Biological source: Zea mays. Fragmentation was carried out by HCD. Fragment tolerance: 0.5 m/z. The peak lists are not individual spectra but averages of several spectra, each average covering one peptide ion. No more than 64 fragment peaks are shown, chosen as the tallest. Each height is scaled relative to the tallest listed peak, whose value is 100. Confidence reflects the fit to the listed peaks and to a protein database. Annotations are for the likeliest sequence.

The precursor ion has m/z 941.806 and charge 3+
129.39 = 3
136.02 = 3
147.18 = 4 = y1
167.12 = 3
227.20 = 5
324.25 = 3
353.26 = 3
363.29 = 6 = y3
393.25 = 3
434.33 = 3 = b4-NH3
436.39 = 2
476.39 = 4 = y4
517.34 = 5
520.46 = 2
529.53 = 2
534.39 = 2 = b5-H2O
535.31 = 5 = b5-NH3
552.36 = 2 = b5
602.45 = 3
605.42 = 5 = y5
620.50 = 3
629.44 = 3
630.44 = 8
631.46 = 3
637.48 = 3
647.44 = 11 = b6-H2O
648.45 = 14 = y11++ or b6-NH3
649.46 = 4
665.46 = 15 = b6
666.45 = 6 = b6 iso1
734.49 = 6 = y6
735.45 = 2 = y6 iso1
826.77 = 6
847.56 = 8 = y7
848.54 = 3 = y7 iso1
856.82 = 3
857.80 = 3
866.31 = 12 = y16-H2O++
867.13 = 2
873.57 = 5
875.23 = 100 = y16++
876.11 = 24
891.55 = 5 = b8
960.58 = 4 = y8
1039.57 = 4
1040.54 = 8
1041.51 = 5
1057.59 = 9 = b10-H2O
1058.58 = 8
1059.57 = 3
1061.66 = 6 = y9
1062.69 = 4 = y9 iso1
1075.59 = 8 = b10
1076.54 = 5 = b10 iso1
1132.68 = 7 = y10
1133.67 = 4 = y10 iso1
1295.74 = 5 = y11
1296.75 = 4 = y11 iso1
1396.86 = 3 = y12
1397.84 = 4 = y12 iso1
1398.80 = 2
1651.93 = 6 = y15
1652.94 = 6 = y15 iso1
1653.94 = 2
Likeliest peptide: QQGHTIPEPSPPGTTYATLLEELSEK
ID confidence: 99%
Other candidates: nothing close
PTMs: none; Theoretical neutral mass: 2822.3974 Da; Matched intensity: 68%